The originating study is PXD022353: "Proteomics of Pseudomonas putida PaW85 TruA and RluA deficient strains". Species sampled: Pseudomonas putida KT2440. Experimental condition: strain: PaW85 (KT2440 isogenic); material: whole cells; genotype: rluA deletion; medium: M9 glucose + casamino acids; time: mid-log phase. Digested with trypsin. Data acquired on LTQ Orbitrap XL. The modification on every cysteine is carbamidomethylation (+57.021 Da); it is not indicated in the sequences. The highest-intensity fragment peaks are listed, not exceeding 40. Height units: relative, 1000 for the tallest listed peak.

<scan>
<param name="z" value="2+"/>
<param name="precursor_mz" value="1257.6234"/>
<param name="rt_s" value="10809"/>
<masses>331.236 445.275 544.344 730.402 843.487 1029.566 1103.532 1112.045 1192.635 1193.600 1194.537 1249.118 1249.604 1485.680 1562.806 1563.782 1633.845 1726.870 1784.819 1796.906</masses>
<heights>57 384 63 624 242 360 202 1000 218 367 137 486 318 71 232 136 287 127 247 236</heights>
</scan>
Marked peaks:
| m/z | ion |
|---|---|
| 331.24 | y3 |
| 445.28 | y4 |
| 544.34 | y5 |
| 730.40 | y7 |
| 843.49 | y8 |
| 1029.57 | y9 |
| 1103.53 | y20-NH3²⁺ |
| 1112.05 | y20²⁺ |
| 1192.64 | y10 |
| 1193.60 | y21²⁺ |
| 1194.54 | b11 |
| 1249.12 | parent-NH3²⁺ |
| 1485.68 | b13 |
| 1562.81 | y14 |
| 1633.85 | y15 |
| 1784.82 | b15 |
| 1796.91 | y16 |
Rank 1: KYPNSQYAGNAQYWLGEVNLAK [0.99]
Mods: none; Error: -0.7 ppm; Share of listed intensity explained: 90%; Cleavages seen: 13 of 21; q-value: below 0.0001; Organism: Pseudomonas putida; Precursor neutral mass: 2513.232 Da; Order taken from the database: P3-Q6, G9-A11, G16-E17, L20-K22